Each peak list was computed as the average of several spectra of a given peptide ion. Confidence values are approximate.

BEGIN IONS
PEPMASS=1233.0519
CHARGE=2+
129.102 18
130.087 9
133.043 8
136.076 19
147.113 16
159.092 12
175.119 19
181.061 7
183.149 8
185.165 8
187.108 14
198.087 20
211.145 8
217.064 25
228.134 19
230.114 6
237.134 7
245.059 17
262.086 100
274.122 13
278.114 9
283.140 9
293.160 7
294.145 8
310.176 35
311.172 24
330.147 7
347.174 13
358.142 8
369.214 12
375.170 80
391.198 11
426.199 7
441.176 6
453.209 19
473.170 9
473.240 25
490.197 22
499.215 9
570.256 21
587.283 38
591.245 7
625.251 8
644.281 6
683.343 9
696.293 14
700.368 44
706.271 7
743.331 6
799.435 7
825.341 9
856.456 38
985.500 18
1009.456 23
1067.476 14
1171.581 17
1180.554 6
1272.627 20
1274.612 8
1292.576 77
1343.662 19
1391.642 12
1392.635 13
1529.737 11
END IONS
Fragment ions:
* 147.113 = y1+ +K
* 310.176 = y2+ +Y
* 473.240 = y3+ +Y
* 587.283 = y4+ +N
* 700.368 = y5+ +L
* 799.435 = y6+ +V
* 856.456 = y7+ +G
* 985.500 = y8+ +E
* 1171.581 = y9+ +W
* 1272.627 = y10+ +T
* 1343.662 = y11+ +A
* 1529.737 = y12+ +W
* 262.086 = b2+ +M[+15.9949]N
* 375.170 = b3+ +I
* 490.197 = b4+ +D
* 591.245 = b5+ +T
* 706.271 = b6+ +D
* 129.102 = y1-H2O+
* 130.087 = y1-NH3+
* 570.256 = y4-NH3+
* 683.343 = y5-NH3+
* 198.087 = b2-CH4SO+
* 245.059 = b2-NH3+
* 311.172 = b3-CH4SO+
* 358.142 = b3-NH3+
* 426.199 = b4-CH4SO+
* 473.170 = b4-NH3+
* 743.331 = b7-CH4SO+
* 347.174 = a3+
* 228.134 = int NI
* 278.114 = int NY
* 391.198 = int LNY
* 441.176 = int NYY
* 136.076 = Y immonium
* 159.092 = W immonium
Match: M[+15.9949]NIDTDTQ[+0.9840]WATWEGVLNYYK
Confidence: confident, 99%
Elemental formula: C111H157N25O37S
Monoisotopic mass: 2464.0893 Da
Intensity explained: 66%
Bonds covered: 17 of 19
From protein: Fructose-bisphosphate aldolase class 2 (fbaA, P0AB71)
Location: 286-305
Protein's organism: Escherichia coli
Order not shown by the fragments: M1-N2, T7-Q8

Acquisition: The material is from Escherichia coli. Spectra were acquired by HCD fragmentation.